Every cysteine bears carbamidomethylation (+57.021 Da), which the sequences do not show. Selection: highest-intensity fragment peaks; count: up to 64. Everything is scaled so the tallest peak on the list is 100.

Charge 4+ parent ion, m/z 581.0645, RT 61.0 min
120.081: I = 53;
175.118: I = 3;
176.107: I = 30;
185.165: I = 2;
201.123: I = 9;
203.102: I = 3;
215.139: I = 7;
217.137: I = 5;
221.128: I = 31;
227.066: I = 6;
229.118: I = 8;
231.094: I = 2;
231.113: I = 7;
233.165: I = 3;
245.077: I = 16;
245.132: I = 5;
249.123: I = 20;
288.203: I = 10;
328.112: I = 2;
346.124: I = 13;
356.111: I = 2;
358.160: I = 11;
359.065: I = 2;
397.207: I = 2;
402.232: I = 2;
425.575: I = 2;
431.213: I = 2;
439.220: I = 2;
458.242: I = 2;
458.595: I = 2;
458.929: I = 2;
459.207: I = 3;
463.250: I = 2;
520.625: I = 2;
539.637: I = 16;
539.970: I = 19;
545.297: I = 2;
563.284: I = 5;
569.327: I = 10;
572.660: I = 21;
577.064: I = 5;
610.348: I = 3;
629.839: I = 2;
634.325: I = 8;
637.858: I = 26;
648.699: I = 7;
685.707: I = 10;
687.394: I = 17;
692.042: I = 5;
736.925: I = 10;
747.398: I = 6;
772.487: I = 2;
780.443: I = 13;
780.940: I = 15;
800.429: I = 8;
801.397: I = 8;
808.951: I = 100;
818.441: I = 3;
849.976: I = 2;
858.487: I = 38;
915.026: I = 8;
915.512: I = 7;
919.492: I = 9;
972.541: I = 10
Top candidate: FTEDLVGSVVHVLSHRQELR
How sure: 0.99
Mods: none | Molecular formula: C102H165N31O31 | Precursor neutral mass: 2320.229 Da | Order not shown by the fragments: F1-T2, V12-L13, S14-R16, Q17-E18
Assignments: 120.08 = Imm-F, 175.12 = y1, 201.12 = internal LS, 221.13 = a2, 227.07 = internal ED-H2O, 229.12 = internal DL, 231.11 = b2-H2O, 245.08 = internal ED, 249.12 = b2, 288.20 = y2, 328.11 = internal TED-H2O, 346.12 = internal TED, 358.16 = internal EDL, 425.58 = y10+++, 458.60 = y11+++, 458.93 = y11+++ M+1, 459.21 = internal TEDL, 463.25 = y7++, 520.63 = y13+++, 539.64 = y14+++, 539.97 = y14+++ M+1, 545.30 = y4, 569.33 = y9++, 572.66 = y15+++, 610.35 = y16+++, 637.86 = y10++, 648.70 = y17+++, 687.39 = y11++, 736.93 = y12++, 780.44 = y13++, 780.94 = y13++ M+1, 800.43 = y14-NH3++, 808.95 = y14++, 849.98 = y15-NH3++, 858.49 = y15++, 915.03 = y16++, 972.54 = y17++

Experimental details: Source species: Homo sapiens. The digestion used trypsin. Dissociation method: HCD.